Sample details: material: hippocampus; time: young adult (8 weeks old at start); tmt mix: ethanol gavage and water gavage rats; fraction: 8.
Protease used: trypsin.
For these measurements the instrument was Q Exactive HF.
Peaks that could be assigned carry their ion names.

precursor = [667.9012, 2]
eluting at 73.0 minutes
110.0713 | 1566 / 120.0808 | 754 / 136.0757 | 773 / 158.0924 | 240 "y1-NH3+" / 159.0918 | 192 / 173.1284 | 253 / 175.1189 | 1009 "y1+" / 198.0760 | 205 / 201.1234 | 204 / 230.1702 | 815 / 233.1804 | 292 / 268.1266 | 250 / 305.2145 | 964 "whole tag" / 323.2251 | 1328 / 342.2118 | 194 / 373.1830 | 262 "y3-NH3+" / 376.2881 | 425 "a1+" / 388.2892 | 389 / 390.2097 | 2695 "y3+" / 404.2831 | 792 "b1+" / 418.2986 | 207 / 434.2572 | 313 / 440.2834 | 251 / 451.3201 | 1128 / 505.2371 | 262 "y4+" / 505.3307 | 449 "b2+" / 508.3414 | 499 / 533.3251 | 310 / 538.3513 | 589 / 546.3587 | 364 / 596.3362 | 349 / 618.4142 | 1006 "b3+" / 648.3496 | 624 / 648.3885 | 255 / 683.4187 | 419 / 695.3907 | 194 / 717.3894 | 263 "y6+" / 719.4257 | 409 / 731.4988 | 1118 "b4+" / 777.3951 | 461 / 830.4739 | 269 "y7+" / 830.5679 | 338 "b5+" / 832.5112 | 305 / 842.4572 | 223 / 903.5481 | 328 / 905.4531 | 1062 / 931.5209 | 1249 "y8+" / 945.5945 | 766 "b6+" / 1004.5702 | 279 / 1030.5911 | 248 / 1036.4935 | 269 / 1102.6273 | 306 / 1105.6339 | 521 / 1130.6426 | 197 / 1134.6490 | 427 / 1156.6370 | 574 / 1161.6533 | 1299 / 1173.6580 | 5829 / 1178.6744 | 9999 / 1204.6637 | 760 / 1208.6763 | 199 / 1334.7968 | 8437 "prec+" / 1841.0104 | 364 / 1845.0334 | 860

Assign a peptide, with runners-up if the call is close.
{"[TMTpro]-VTLIVDNTR": 0.99}

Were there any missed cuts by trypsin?
Zero.

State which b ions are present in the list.
b1, b2, b3, b4, b5 and b6.

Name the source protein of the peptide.
BTB domain containing 10 (Btbd10, A0A8I6A2B2), residues 177 to 185; number of other genes with the same peptide: 1.